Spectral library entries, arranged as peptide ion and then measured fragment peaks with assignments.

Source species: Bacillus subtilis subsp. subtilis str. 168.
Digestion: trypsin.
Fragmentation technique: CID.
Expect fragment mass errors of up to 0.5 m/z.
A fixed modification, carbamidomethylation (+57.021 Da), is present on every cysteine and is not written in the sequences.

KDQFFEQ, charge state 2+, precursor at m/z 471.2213
147.1 <15> "y1"
173.1 <4>
201.1 <15>
211.0 <7>
240.1 <4>
244.2 <5> "b2"
258.1 <27> "y2-H2O"
261.2 <5>
276.1 <25> "y2"
324.2 <8>
358.2 <10>
370.8 <100>
372.2 <18> "b3"
398.1 <8>
405.2 <5> "y3-H2O"
423.2 <32> "y3"
452.3 <6>
453.5 <15>
454.3 <7>
461.5 <38>
462.4 <60> "precursor-H2O(2+)"
501.2 <4> "b4-H2O"
519.3 <32> "b4"
520.3 <6> "b4 isotope"
552.2 <6> "y4-H2O"
570.2 <22> "y4"
571.3 <4> "y4 isotope"
612.6 <4>
631.8 <7>
649.1 <7>
666.4 <65> "b5"
667.4 <14> "b5 isotope"
698.4 <10> "y5"
740.4 <50>
741.4 <20>
751.5 <4>
777.4 <5> "b6-H2O"
778.4 <6> "b6-NH3"
795.4 <93> "b6"
796.4 <21> "b6 isotope"
P(correct): 0.99

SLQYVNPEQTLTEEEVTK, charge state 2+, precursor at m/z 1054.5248
474.2 <6> "b4-H2O"
492.3 <6> "b4"
588.6 <5>
591.3 <13> "b5"
605.4 <6> "y5"
625.4 <6>
670.5 <7>
679.5 <7>
687.4 <9> "b6-H2O"
688.4 <9> "b6-NH3"
737.5 <6>
759.4 <5> "y13(2+)"
802.7 <6> "b7"
835.5 <18> "y7"
905.6 <8>
923.7 <8>
930.9 <7>
932.2 <7>
945.3 <21>
946.1 <6>
948.5 <9> "y8"
954.6 <12> "y16(2+)"
972.5 <6>
989.7 <16>
990.7 <6>
1002.0 <35> "y17-H2O(2+)"
1018.8 <9>
1035.9 <8>
1036.8 <32>
1037.6 <10>
1273.8 <9> "b11"
1374.8 <9> "b12"
1385.9 <7> "y12-H2O"
1402.8 <6>
1403.8 <100> "y12"
1404.8 <28> "y12 isotope"
1517.9 <81> "y13"
1518.8 <34> "y13 isotope"
1617.0 <18> "y14"
1861.0 <6> "b16"
P(correct): 0.99